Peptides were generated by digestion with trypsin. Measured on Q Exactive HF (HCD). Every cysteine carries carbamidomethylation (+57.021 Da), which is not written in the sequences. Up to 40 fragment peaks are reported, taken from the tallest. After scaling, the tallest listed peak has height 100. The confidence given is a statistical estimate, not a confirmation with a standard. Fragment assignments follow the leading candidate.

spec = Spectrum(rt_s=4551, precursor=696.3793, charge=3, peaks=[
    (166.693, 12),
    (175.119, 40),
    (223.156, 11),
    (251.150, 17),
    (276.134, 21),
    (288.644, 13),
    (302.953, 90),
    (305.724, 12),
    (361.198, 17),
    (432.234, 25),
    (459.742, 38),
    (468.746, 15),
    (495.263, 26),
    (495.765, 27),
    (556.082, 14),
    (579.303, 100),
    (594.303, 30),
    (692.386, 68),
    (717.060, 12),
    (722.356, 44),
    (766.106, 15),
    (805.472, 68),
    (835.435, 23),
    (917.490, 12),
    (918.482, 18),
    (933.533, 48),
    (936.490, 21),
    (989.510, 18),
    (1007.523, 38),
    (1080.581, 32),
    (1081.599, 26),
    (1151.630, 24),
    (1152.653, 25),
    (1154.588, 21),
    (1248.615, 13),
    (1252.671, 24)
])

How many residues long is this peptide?
Peptide length = 17 residues.

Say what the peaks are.
y1 +R at 175.12, y2 +W at 361.20, y3 +A at 432.23, y4 +F at 579.30, y5 +L at 692.39, y6 +L at 805.47, y7 +Q at 933.53, y8 +F at 1080.58, y9 +A at 1151.63, y10 +T at 1252.67, b2 +HL at 251.15, b5 +NTQ at 594.30, b6 +Q at 722.36, b7 +L at 835.44, b8 +T at 936.49, b8^2+ at 468.75, b9 +A at 1007.52, b10 +F at 1154.59, b5-18^2+ at 288.64, b8-18 at 918.48, b8-18^2+ at 459.74, b9-18 at 989.51, b9-18^2+ at 495.26, a2 at 223.16, internal-FQ at 276.13, b9-18^2+ isotope at 495.77

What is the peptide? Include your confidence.
HLNTQQLTAFQLLFAWR 0.99

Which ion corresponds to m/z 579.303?
m/z 579.303 represents y4, namely the last 4 residues (FAWR), charge 1+.